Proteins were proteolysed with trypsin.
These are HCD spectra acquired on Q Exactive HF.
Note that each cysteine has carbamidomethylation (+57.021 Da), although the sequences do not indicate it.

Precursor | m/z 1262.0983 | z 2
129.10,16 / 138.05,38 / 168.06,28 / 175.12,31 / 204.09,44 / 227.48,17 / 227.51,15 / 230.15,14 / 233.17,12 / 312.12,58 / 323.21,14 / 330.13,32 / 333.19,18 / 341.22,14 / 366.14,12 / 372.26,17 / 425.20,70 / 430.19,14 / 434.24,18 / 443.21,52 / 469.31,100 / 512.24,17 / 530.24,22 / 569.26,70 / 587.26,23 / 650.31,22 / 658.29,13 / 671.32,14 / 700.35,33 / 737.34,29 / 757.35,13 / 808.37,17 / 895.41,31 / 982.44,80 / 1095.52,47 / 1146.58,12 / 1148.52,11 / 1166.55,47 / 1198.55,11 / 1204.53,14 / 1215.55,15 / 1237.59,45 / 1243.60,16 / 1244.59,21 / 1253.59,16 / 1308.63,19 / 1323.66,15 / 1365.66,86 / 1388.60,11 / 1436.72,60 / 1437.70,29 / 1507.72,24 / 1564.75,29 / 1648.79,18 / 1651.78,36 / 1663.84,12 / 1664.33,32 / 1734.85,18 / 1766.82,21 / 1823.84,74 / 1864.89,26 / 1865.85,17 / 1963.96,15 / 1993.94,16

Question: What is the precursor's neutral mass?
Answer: 2522.182 Da, where the mass equals 2 times (m/z − 1.00728).

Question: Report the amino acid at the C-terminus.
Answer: Arginine, written R.

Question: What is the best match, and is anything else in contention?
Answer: (ac)-AESLSGLGDSGAAGAAALSSASSETGTR 0.99

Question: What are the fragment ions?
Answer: {"175.12": "y1", "333.19": "y3", "434.24": "y4", "650.31": "y6", "737.34": "y7", "808.37": "y8", "895.41": "y9", "982.44": "y10", "1095.52": "y11", "1166.55": "y12", "1237.59": "y13", "1308.63": "y14", "1365.66": "y15", "1507.72": "y17", "1564.75": "y18", "1651.78": "y19", "1766.82": "y20", "1823.84": "y21", "1993.94": "y23", "330.13": "b3", "443.21": "b4", "530.24": "b5", "587.26": "b6", "700.35": "b7", "1215.55": "b14", "312.12": "b3-H2O", "425.20": "b4-H2O", "512.24": "b5-H2O", "569.26": "b6-H2O", "1253.59": "p-NH3^2"}